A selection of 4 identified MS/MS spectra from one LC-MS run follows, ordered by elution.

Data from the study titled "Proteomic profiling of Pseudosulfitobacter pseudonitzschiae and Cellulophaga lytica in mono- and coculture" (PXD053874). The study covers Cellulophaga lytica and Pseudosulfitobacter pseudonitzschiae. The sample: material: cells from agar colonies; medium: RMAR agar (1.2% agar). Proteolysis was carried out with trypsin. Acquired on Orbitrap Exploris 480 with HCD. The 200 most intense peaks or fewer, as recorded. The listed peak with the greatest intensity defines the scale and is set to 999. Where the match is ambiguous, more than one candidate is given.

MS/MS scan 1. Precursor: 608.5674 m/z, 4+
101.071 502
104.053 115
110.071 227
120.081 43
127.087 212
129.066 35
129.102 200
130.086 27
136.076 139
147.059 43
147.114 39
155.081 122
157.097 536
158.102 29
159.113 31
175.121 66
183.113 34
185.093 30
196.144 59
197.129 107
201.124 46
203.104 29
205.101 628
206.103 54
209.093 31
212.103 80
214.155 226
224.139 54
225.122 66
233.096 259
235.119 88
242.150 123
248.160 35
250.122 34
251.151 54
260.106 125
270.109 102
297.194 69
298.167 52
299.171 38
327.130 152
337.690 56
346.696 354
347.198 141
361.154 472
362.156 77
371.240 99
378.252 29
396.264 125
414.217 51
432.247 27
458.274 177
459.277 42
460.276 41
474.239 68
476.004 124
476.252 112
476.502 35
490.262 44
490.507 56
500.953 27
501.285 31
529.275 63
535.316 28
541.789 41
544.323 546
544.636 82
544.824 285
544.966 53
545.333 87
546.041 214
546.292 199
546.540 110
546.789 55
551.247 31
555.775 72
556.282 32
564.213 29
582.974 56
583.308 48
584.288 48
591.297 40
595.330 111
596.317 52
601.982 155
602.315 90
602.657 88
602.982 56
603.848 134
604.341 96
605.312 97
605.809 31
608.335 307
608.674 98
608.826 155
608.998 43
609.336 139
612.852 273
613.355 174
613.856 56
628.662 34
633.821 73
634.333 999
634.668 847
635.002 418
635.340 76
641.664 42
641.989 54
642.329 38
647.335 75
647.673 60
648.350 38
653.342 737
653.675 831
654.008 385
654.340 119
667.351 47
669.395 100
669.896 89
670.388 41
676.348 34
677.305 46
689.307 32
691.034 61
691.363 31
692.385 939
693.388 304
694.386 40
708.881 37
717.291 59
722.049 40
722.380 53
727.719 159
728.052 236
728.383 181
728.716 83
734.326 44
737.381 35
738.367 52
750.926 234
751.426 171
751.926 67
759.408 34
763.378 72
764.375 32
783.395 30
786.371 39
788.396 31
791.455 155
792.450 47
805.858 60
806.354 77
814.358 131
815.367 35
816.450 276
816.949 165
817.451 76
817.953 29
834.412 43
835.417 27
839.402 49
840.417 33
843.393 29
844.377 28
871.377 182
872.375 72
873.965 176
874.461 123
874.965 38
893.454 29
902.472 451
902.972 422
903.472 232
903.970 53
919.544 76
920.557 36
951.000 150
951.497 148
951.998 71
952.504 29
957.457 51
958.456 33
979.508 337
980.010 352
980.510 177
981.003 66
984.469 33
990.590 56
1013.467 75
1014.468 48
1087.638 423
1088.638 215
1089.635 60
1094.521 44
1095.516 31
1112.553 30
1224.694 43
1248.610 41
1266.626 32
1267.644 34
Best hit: TMQLGPGDMYLHPAKVPHSPVR, probability 0.99
PTMs: none
Chemical formula: C108H171N31O29S2
Monoisotopic mass: 2430.2300 Da
Cleavages seen: 19 of 21
Protein match: 3-hydroxyanthranilate 3,4-dioxygenase (nbaC, F0RFK7)
Position in protein: 78-99
Assignments: 101.071: imm(Q), 104.053: imm(M), 110.071: imm(H), 127.087: int(GP-CO), 136.076: imm(Y), 155.081: int(GP), 157.097: int(SP-CO), 158.102: int(SP-CO) isotope, 175.121: y(1), 185.093: int(SP), 197.129: int(VP), 205.101: a(2), 206.103: a(2) isotope, 212.103: int(GPG), 214.155: int(QL-CO), 233.096: b(2), 235.119: int(HP), 242.150: int(QL), 251.151: int(LH), 260.106: int(MQ), 270.109: int(PGD), 297.194: int(PAK), 298.167: y(5)++, 299.171: int(QLG), 327.130: int(GPGD), 337.690: y(6)-H2O++, 346.696: y(6)++, 347.198: y(6)++ isotope, 361.154: b(3), 362.156: b(3) isotope, 371.240: y(3), 414.217: int(YLH), 458.274: y(4), 459.277: y(4) isotope, 474.239: b(4), 500.953: y(13)+++, 501.285: y(13)+++ isotope, 535.316: y(10)-H2O++, 544.323: y(10)++, 544.636: y(14)+++, 544.824: y(10)++ isotope, 544.966: y(14)+++ isotope, 564.213: int(PGDMY), 582.974: y(15)+++, 583.308: y(15)+++ isotope, 595.330: y(5), 601.982: y(16)+++, 602.315: y(16)+++ isotope, 603.848: y(11)-H2O++, 604.341: y(11)-NH3++, 612.852: y(11)++, 613.355: y(11)++ isotope, 613.856: y(11)++ 2nd isotope, 634.333: y(17)+++, 634.668: y(17)+++ isotope, 635.002: y(17)+++ 2nd isotope, 635.340: y(17)+++ 3rd isotope, 653.342: y(18)+++, 653.675: y(18)+++ isotope, 654.008: y(18)+++ 2nd isotope, 654.340: y(18)+++ 3rd isotope, 669.395: y(12)++, 669.896: y(12)++ isotope, 691.034: y(19)+++, 691.363: y(19)+++ isotope, 692.385: y(6), 693.388: y(6) isotope, 694.386: y(6) 2nd isotope, 750.926: y(13)++, 751.426: y(13)++ isotope, 751.926: y(13)++ 2nd isotope, 791.455: y(7), 816.450: y(14)++, 816.949: y(14)++ isotope, 817.451: y(14)++ 2nd isotope, 817.953: y(14)++ 3rd isotope, 873.965: y(15)++, 874.461: y(15)++ isotope, 874.965: y(15)++ 2nd isotope, 893.454: y(16)-H2O++, 902.472: y(16)++, 902.972: y(16)++ isotope, 903.472: y(16)++ 2nd isotope, 903.970: y(16)++ 3rd isotope, 919.544: y(8), 951.000: y(17)++, 951.497: y(17)++ isotope, 951.998: y(17)++ 2nd isotope, 952.504: y(17)++ 3rd isotope, 979.508: y(18)++, 980.010: y(18)++ isotope, 980.510: y(18)++ 2nd isotope, 981.003: y(18)++ 3rd isotope, 990.590: y(9), 1087.638: y(10), 1088.638: y(10) isotope, 1089.635: y(10) 2nd isotope, 1224.694: y(11)

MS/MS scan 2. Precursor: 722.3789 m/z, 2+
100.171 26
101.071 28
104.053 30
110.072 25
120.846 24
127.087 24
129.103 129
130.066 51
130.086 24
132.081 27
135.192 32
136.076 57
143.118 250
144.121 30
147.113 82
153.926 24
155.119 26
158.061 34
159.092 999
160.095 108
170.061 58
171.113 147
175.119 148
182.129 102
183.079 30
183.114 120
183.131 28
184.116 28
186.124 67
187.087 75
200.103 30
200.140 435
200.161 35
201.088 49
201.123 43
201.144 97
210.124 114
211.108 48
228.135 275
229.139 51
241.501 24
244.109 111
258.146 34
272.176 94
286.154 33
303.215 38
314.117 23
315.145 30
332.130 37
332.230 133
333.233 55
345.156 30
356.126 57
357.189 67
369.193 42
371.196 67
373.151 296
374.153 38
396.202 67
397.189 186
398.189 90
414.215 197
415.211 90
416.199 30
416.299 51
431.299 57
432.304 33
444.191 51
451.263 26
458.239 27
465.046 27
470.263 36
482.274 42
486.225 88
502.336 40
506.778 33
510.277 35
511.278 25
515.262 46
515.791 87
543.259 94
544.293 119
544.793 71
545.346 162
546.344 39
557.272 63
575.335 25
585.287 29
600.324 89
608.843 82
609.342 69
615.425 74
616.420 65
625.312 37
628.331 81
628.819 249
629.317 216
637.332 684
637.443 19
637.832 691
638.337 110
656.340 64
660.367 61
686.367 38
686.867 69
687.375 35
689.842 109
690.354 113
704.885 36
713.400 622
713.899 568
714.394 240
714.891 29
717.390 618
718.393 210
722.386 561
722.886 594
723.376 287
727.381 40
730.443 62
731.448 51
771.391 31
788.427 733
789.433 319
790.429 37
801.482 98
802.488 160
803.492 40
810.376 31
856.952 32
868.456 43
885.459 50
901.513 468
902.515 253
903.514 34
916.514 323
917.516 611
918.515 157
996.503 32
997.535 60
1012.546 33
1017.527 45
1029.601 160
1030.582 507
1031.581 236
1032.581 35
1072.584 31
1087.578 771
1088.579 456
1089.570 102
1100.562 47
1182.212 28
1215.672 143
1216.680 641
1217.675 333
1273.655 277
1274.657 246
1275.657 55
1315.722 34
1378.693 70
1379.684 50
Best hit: AVWGELAGDELKR, probability 0.90
PTMs: none
Chemical formula: C64H102N18O20
Monoisotopic mass: 1442.7518 Da
Cleavages seen: 12 of 12
Protein match: TIGR02453 family protein (Celly_2943, F0RC96)
Position in protein: 145-157
Assignments: 143.118: a(2), 144.121: a(2) isotope, 159.092: imm(W), 160.095: imm(W) isotope, 171.113: b(2), 175.119: y(1), 244.109: int(WG), 286.154: int(VW), 303.215: y(2), 357.189: b(3), 371.196: int(GELA), 373.151: int(WGE), 374.153: int(WGE) isotope, 396.202: b(4)-H2O, 414.215: b(4), 416.299: y(3), 451.263: y(8)++, 506.778: y(9)-H2O++, 515.262: a(5), 543.259: b(5), 544.293: y(10)++, 544.793: y(10)++ isotope, 545.346: y(4), 628.331: y(11)-H2O++, 628.819: y(11)-NH3++, 629.317: y(11)-NH3++ isotope, 637.332: y(11)++, 637.832: y(11)++ isotope, 638.337: y(11)++ 2nd isotope, 656.340: b(6), 660.367: y(5), 686.867: y(12)++, 717.390: y(6), 718.393: y(6) isotope, 722.386: precursor++, 722.886: precursor++ isotope, 727.381: b(7), 788.427: y(7), 789.433: y(7) isotope, 901.513: y(8), 902.515: y(8) isotope, 903.514: y(8) 2nd isotope, 1012.546: y(9)-H2O, 1087.578: y(10), 1088.579: y(10) isotope, 1273.655: y(11), 1274.657: y(11) isotope, 1275.657: y(11) 2nd isotope
Apparently also in the isolation window: QVWIDADLAVGKK, 2+, precursor 721.91. Ions: 147.113: y(1), 228.135: b(2), 332.230: y(3), 431.299: y(4), 502.336: y(5), 615.425: y(6), 730.443: y(7), 801.482: y(8), 916.514: y(9), 1029.601: y(10), 1215.672: y(11)

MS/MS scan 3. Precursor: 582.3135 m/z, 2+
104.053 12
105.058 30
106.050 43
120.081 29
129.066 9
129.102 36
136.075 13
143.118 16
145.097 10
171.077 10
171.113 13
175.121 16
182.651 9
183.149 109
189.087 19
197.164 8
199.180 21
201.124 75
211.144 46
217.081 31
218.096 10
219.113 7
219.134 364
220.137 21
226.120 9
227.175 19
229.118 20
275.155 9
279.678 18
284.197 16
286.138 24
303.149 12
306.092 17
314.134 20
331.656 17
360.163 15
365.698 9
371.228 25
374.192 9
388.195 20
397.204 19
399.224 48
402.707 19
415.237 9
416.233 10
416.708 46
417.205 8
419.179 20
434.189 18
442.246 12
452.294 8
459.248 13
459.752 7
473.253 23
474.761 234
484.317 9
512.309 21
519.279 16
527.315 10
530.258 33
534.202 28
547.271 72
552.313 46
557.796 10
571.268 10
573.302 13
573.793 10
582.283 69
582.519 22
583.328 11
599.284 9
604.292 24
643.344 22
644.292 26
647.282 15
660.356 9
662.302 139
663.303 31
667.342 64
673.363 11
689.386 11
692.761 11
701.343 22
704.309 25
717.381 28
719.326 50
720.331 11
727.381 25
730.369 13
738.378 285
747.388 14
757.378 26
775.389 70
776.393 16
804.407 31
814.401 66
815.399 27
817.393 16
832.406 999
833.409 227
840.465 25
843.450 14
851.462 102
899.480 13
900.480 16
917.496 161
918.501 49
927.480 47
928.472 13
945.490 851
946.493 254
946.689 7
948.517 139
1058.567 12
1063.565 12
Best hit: KC[+71.0371]MIDLGILS, probability 0.90
Protein match: Cystathionine gamma-lyase (Celly_3025, F0RCW0)
Position in protein: 391-400
Assignments: 104.053: imm(M), 106.050: y(1), 143.118: int(LG-CO), 171.113: int(LG), 199.180: int(IL-CO), 201.124: y(2)-H2O, 219.134: y(2), 220.137: y(2) isotope, 227.175: int(IL), 229.118: int(ID), 275.155: a(2), 284.197: int(LGI), 286.138: int(DLG), 303.149: b(2), 306.092: int(C[+71.0371]M), 331.656: b(5)++, 371.228: y(4)-H2O, 388.195: b(6)++, 399.224: int(IDLG), 416.708: b(7)++, 417.205: b(7)++ isotope, 419.179: int(C[+71.0371]MI), 434.189: b(3), 473.253: b(8)++, 484.317: y(5)-H2O, 519.279: a(4), 534.202: int(C[+71.0371]MID), 547.271: b(4), 573.302: precursor-H2O++, 573.793: precursor-NH3++, 644.292: b(5)-H2O, 662.302: b(5), 663.303: b(5) isotope, 747.388: a(6), 757.378: b(6)-H2O, 775.389: b(6), 776.393: b(6) isotope, 804.407: a(7), 814.401: b(7)-H2O, 815.399: b(7)-H2O isotope, 832.406: b(7), 833.409: b(7) isotope, 843.450: y(8)-H2O, 917.496: a(8), 918.501: a(8) isotope, 927.480: b(8)-H2O, 928.472: b(8)-NH3, 945.490: b(8), 946.493: b(8) isotope, 1058.567: b(9)

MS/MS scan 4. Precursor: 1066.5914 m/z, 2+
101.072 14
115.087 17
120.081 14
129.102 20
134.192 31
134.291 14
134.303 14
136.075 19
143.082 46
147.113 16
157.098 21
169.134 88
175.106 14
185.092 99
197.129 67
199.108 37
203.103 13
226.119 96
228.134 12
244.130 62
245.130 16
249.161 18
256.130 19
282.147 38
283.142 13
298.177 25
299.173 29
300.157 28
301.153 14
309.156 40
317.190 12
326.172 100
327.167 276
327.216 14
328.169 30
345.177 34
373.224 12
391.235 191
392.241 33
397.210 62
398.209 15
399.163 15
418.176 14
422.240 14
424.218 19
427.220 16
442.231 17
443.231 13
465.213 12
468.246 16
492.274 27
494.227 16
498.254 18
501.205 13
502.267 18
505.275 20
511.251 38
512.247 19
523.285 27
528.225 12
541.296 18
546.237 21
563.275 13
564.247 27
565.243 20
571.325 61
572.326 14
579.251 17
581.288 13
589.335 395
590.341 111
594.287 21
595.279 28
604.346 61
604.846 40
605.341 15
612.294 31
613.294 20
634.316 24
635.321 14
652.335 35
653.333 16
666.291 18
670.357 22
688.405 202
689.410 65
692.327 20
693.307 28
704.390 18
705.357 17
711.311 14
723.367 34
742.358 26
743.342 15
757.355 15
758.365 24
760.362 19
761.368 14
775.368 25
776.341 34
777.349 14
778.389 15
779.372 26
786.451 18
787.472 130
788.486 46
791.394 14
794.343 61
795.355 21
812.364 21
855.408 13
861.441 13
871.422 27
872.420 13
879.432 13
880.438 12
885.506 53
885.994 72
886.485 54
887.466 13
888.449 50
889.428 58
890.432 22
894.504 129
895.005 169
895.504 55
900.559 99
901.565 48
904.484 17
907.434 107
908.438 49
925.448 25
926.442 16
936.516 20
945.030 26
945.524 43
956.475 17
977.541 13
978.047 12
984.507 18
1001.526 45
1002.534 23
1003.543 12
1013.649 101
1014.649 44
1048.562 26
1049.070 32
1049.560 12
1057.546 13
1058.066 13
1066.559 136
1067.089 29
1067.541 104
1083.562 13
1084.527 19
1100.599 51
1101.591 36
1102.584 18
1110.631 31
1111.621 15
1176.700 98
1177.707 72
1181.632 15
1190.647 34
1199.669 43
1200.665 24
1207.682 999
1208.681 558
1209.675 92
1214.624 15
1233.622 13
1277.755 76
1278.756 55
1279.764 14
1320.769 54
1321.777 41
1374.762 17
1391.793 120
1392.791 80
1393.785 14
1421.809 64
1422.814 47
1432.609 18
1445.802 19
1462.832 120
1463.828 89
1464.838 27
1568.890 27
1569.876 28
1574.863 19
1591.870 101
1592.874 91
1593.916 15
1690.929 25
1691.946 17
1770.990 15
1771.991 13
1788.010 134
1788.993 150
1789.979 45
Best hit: AATTPVEANTYLIVVPTPFK, probability 0.99
PTMs: none
Chemical formula: C100H158N22O29
Monoisotopic mass: 2131.1565 Da
Cleavages seen: 16 of 19
Protein match: Nucleotide sugar dehydrogenase (Celly_1356, F0RHE2)
Position in protein: 70-89
Assignments: 115.087: a(2), 120.081: imm(F), 129.102: y(1)-H2O, 136.075: imm(Y), 143.082: b(2), 147.113: y(1), 169.134: int(PV-CO), 175.106: int(TT-CO), 185.092: int(TT-H2O), 197.129: int(PV), 199.108: int(TP), 203.103: int(TT), 226.119: b(3)-H2O, 244.130: b(3), 245.130: int(PF), 282.147: int(TTP-H2O), 298.177: int(TPV), 300.157: int(TTP), 326.172: int(PVE), 327.167: b(4)-H2O, 328.169: b(4)-H2O isotope, 345.177: b(4), 373.224: y(3)-H2O, 391.235: y(3), 392.241: y(3) isotope, 397.210: int(PVEA), 424.218: b(5)-H2O, 427.220: int(TPVE), 442.231: b(5), 443.231: int(PTPF), 511.251: int(PVEAN), 523.285: b(6)-H2O, 541.296: b(6), 571.325: y(5)-H2O, 572.326: y(5)-H2O isotope, 589.335: y(5), 590.341: y(5) isotope, 652.335: b(7)-H2O, 653.333: b(7)-H2O isotope, 688.405: y(6), 689.410: y(6) isotope, 723.367: b(8)-H2O, 787.472: y(7), 885.506: y(16)-H2O++, 885.994: y(16)-NH3++, 894.504: y(16)++, 895.005: y(16)++ isotope, 895.504: y(16)++ 2nd isotope, 900.559: y(8), 901.565: y(8) isotope, 936.516: y(17)-NH3++, 945.030: y(17)++, 945.524: y(17)++ isotope, 956.475: b(10), 1013.649: y(9), 1014.649: y(9) isotope, 1058.066: precursor-NH3++, 1176.700: y(10), 1177.707: y(10) isotope, 1277.755: y(11), 1278.756: y(11) isotope, 1279.764: y(11) 2nd isotope, 1374.762: y(12)-NH3, 1391.793: y(12), 1392.791: y(12) isotope, 1393.785: y(12) 2nd isotope, 1445.802: y(13)-NH3, 1462.832: y(13), 1463.828: y(13) isotope, 1464.838: y(13) 2nd isotope, 1574.863: y(14)-NH3, 1591.870: y(14), 1592.874: y(14) isotope, 1690.929: y(15), 1691.946: y(15) isotope, 1770.990: y(16)-NH3, 1771.991: y(16)-NH3 isotope, 1788.010: y(16)
Apparently also in the isolation window: GASGGSFFTIPPQVQVEIAAR, 2+, precursor 1066.56. Ions: 711.311: b(8), 786.451: y(7), 812.364: b(9), 925.448: b(10), 1110.631: y(10), 1207.682: y(11), 1320.769: y(12), 1421.809: y(13), 1568.890: y(14)